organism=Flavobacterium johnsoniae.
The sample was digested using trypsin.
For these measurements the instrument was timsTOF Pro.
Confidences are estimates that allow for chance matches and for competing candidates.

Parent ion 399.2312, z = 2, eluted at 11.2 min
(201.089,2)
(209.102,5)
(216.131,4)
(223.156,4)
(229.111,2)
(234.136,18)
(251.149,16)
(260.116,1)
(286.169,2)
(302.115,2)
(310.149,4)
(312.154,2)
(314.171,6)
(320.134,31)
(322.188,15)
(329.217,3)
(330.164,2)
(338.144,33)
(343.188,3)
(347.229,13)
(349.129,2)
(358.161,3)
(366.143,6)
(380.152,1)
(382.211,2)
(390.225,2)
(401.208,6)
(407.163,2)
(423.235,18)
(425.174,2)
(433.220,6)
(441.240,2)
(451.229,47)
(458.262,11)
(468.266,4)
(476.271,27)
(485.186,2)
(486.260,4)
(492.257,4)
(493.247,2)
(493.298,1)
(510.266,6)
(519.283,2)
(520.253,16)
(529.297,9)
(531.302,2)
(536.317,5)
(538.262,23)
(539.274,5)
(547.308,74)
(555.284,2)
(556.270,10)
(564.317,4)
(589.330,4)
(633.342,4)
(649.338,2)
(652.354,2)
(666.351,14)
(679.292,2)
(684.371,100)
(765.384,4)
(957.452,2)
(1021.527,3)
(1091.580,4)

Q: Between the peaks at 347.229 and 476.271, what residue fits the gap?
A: The match is glutamate (E): gap 129.042, residue mass 129.043.

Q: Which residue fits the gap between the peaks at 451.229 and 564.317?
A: They sit 113.088 apart, and that matches leucine or isoleucine (L/I) (residue mass 113.084).

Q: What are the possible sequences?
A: IHAELSK 99%

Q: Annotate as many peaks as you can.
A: 684.371 (y6), 547.308 (y5), 451.229 (b4), 338.144 (int(HAE)), 320.134 (int(HAE-H2O)), 476.271 (y4), 423.235 (a4), 251.149 (b2), 322.188 (b3), 666.351 (y6-H2O), 347.229 (y3), 458.262 (y4-H2O), 529.297 (y5-H2O), 314.171 (int(AEL)), 433.220 (b4-H2O), 209.102 (int(HA)), 536.317 (a5), 564.317 (b5), 633.342 (b6-H2O), 223.156 (a2), 216.131 (y2-H2O), 329.217 (y3-H2O), 312.154 (int(ELS-H2O)), 330.164 (int(ELS)), 390.225 (precursor-H2O(2+)), 201.089 (int(AE))

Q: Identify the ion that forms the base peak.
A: The ion observed at m/z 684.371 is y6. It represents the last 6 residues (HAELSK), charge 1+.